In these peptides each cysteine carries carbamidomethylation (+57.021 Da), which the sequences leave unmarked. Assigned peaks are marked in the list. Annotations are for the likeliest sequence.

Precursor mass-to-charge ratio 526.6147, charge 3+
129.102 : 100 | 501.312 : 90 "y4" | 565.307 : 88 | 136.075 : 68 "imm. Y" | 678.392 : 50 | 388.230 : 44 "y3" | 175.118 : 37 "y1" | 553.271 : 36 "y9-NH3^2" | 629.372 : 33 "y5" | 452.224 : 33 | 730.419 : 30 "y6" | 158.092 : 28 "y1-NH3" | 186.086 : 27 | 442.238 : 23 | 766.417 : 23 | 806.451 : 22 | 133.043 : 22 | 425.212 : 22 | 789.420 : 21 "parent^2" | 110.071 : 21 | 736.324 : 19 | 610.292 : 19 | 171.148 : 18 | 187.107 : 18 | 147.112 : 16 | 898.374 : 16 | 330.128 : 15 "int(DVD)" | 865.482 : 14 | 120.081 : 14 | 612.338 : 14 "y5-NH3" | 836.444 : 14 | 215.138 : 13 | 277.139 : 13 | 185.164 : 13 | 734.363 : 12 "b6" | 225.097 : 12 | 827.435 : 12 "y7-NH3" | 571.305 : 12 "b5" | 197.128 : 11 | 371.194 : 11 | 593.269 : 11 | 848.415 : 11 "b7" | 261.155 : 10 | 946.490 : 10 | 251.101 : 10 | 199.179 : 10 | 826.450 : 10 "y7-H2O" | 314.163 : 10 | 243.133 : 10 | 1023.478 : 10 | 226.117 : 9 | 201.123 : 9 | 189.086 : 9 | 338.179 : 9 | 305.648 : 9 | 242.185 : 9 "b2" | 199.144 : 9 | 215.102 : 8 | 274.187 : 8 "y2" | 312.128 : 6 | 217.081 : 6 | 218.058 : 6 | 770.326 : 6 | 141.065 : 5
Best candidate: IKDVDYNTQLNVR (secure, 99%)
Formula: C68H112N20O23 | Calculated mass: 1576.8209 Da | Error: +0.9 ppm | Share of listed intensity explained: 37% | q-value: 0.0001

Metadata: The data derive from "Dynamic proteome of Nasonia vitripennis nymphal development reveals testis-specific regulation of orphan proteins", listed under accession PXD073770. The sample was sourced from Nasonia vitripennis. Proteins were subjected to digestion with trypsin. Measured on Q Exactive HF.